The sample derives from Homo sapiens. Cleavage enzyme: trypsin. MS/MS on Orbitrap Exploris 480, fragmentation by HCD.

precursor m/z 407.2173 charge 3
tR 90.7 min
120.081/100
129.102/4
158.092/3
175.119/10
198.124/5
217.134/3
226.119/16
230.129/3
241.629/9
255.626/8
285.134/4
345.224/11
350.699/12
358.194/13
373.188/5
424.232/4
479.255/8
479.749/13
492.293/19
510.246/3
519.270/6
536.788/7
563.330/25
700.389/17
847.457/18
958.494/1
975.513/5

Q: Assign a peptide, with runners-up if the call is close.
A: FPQFHAFGLR
ID confidence: confident, 99%

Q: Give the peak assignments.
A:
* 120.08 = immonium F
* 158.09 = y1-NH3
* 175.12 = y1
* 198.12 = internal-PQ-CO
* 217.13 = a2
* 226.12 = internal-PQ
* 285.13 = internal-FH
* 345.22 = y3
* 350.70 = y6²⁺
* 358.19 = y9³⁺
* 373.19 = b3
* 424.23 = y7²⁺
* 479.75 = y8-NH3²⁺
* 492.29 = y4
* 510.25 = internal-PQFH
* 536.79 = y9²⁺
* 563.33 = y5
* 700.39 = y6
* 847.46 = y7
* 958.49 = y8-NH3
* 975.51 = y8